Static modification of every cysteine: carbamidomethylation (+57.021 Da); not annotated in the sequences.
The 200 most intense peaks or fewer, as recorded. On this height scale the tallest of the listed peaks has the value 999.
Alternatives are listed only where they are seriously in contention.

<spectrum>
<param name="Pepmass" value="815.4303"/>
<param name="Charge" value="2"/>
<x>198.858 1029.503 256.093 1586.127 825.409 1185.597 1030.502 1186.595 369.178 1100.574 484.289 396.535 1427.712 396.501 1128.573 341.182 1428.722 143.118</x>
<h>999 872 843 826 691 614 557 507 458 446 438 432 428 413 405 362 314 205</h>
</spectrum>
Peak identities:
b4 484.289
b7 825.409
b9 1029.503
b9 13C 1030.502
a10 1100.574
b10 1128.573
b11 1185.597
b11 13C 1186.595
b13 1427.712
b13 13C 1428.722
Leading candidate: RVEVPEDFGVGLEIA
Posterior probability: 90%
Molecular formula: C73H116N18O24
Monoisotopic mass: 1628.8410 Da
Matched intensity: 54%
Bonds covered: 6 of 14
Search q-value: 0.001
From protein: Cadherin-1 (Cdh1, Q9R0T4)
Protein positions: 496-510
Protein's organism: Rattus norvegicus
Neutral mass: 1628.846 Da
Termini: one end was not made by the enzyme

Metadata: Source species: Rattus norvegicus. Experimental condition: method: nanoLC-MS/MS, data-dependent acquisition, label-free. The proteins underwent trypsin digestion.